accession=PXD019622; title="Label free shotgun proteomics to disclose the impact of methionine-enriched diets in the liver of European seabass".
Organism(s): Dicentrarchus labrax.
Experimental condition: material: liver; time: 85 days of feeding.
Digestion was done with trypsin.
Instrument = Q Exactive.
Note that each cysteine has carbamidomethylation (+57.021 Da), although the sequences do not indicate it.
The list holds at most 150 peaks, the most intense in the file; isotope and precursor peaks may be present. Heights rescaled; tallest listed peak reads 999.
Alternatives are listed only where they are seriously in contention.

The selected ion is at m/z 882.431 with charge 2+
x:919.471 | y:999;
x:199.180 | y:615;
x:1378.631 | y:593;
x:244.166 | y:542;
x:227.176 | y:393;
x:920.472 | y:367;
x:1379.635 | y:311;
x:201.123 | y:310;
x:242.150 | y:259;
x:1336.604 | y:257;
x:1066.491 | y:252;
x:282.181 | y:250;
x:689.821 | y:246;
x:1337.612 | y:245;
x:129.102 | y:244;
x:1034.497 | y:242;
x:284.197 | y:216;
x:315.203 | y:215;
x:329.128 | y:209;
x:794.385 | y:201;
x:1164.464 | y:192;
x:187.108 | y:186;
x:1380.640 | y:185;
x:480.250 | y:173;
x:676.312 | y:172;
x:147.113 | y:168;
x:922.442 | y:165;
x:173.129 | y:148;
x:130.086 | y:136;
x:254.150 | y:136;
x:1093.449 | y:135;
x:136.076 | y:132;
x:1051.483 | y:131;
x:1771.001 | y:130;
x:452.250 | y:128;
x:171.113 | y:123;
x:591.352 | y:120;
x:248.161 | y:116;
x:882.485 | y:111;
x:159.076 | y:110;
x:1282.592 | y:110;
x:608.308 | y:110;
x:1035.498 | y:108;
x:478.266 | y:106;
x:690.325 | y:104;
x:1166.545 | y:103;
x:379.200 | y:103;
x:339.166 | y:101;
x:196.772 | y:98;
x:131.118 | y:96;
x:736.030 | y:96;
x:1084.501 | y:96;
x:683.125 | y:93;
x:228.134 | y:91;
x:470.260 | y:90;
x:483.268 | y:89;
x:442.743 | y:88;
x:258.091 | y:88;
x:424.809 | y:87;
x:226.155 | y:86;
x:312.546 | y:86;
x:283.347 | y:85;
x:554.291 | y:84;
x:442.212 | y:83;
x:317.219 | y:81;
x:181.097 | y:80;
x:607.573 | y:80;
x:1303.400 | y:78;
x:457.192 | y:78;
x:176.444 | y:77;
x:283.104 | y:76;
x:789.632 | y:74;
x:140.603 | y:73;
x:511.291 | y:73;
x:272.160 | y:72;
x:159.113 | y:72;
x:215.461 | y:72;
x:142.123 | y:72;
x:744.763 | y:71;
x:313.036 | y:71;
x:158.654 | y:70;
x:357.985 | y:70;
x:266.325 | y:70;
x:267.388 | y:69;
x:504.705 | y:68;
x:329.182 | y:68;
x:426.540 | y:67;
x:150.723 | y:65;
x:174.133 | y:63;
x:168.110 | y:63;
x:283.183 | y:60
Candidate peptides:
1) VSLQGNMDPCALYAPK (0.99)
Mods: only the fixed ones | Calculated monoisotopic mass: 1762.8382 Da | Cleavages seen: 9 of 15 | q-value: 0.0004 | From protein: Uroporphyrinogen decarboxylase (urod, A0A8C4GTP4) | Protein's organism: Dicentrarchus labrax | Measured neutral mass: 1762.847 Da | Order not fixed by the main ion series: V1-S2, L3-Q4, G5-M7, P9-A11
Explained peaks: 919.471 -> y8; 244.166 -> y2; 920.472 -> y8+i; 1336.604 -> y12; 282.181 -> b3-H2O; 1337.612 -> y12+i; 129.102 -> y1-H2O; 1034.497 -> y9; 315.203 -> y3; 329.128 -> internal-PCA; 187.108 -> b2; 676.312 -> internal-PCALYA; 147.113 -> y1; 130.086 -> y1-NH3; 136.076 -> imm. Y; 591.352 -> y5; 1035.498 -> y9+i; 478.266 -> y4; 226.155 -> y2-H2O; 442.212 -> internal-PCAL; 159.113 -> a2; 329.182 -> internal-SLQ; 283.183 -> b3-H2O+i